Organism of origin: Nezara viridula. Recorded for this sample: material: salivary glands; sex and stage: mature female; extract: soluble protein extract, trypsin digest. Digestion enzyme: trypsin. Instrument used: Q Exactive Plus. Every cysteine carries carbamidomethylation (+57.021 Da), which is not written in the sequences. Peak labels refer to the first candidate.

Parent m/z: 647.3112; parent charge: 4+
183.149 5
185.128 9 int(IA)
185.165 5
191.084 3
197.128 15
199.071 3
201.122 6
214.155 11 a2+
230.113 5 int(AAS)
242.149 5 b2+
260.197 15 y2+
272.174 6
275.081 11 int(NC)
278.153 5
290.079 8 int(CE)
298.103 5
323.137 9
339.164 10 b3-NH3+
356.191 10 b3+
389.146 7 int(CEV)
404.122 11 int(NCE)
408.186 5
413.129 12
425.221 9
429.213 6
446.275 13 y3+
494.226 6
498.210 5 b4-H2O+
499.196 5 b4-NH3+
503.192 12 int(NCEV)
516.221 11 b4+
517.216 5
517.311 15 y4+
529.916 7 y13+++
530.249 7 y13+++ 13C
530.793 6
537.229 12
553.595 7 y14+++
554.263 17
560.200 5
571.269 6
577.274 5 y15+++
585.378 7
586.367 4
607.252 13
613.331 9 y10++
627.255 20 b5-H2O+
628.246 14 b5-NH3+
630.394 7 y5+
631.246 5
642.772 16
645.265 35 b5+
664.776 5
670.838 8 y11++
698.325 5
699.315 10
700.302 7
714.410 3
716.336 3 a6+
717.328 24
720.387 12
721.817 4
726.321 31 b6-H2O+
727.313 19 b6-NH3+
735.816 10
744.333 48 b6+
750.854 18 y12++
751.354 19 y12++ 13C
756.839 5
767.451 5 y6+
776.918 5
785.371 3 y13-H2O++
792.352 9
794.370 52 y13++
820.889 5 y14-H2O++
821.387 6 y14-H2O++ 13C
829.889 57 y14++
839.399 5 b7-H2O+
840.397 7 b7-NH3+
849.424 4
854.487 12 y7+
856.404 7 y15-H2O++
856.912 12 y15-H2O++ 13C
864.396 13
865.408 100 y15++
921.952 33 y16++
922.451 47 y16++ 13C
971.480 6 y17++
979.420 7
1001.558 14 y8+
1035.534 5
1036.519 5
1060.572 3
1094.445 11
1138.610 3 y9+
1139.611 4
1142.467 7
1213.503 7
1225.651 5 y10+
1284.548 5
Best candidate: QINCEVIAASCDSHFSHLAWIK (confidence 0.99)
Formula: C113H172N32O34S2
Calculated monoisotopic mass: 2585.2155 Da
Mass error: +0.1 ppm
Protein match: thioredoxin-dependent peroxiredoxin (NEZAVI_LOCUS12625, A0A9P0HLF2)
Protein's organism: Nezara viridula
Neutral mass: 2585.216 Da